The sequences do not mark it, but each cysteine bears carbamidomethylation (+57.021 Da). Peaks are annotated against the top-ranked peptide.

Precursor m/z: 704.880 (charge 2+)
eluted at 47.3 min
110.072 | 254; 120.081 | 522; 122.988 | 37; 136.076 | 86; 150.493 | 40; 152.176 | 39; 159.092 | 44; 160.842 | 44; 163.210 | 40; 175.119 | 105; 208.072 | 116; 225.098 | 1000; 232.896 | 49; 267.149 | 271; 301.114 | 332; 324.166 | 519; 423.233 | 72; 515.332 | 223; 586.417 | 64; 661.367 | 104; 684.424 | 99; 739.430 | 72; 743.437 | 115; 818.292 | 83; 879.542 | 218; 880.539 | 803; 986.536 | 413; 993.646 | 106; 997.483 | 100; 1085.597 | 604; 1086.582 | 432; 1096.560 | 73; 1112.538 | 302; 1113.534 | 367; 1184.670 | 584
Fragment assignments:
y1+ +R 175.12
y4+ +NIL 515.33
y6+ +ID 743.44
y8+ +NE 986.54
y9+ +V 1085.60
y10+ +V 1184.67
y11++ +H 661.37
b2+ +SH 225.10
b3+ +V 324.17
b4+ +V 423.23
H immonium 110.07
Putative peptide: SHVVNEIDNILR
Probability: 99%
Competing matches: nothing close
Modified residues: none
Molecular formula: C60H101N19O20
Taxon: Homo sapiens
Measured neutral mass: 1407.745 Da
Order not fixed by the main ion series: N5-E6, I7-D8, N9-L11

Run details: The sample under study is from Homo sapiens. Peptides were fragmented with HCD.